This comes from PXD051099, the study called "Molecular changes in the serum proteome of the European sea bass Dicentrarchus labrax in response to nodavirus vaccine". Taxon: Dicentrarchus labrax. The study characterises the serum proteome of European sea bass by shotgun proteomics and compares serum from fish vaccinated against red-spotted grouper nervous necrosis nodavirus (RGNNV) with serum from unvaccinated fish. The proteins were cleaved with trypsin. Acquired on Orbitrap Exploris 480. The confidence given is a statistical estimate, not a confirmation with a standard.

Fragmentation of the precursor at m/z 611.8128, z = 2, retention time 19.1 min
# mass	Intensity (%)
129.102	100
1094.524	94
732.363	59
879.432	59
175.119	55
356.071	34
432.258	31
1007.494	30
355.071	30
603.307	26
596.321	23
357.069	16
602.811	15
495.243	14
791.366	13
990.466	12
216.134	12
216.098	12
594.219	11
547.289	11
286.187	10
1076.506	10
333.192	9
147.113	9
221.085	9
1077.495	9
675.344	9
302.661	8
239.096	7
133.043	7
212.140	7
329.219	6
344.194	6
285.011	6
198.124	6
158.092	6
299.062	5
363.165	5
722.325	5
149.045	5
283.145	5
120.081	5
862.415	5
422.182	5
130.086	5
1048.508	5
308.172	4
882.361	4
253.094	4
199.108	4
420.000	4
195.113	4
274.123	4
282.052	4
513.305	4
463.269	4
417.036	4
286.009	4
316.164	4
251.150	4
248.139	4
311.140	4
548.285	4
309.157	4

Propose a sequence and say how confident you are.
KSQFGQDVSAR [firm]

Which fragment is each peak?
1094.524 y(10), 732.363 y(7), 879.432 y(8), 175.119 y(1), 432.258 y(4), 1007.494 y(9), 603.307 parent-17^2, 602.811 parent-18^2, 495.243 y(9)-18^2, 791.366 b(7), 990.466 y(9)-17, 216.134 b(2), 216.098 internal-SQ, 547.289 y(5), 1076.506 y(10)-18, 333.192 y(3), 1077.495 y(10)-17, 675.344 y(6), 344.194 b(3), 198.124 b(2)-18, 158.092 y(1)-17, 363.165 internal-SQF, 120.081 F immonium, 862.415 y(8)-17, 1048.508 b(10), 199.108 b(2)-17, 316.164 y(3)-17, 548.285 b(5)

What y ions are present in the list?
y1, y3, y4, y5, y6, y7, y8, y9 and y10.

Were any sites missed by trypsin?
The count is 1, after K1.

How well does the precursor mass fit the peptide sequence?
Error in ppm: +0.7 (calculated m/z 611.8124).

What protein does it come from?
Apolipoprotein A-IV (A0A8C4DD04), residues 87 to 97.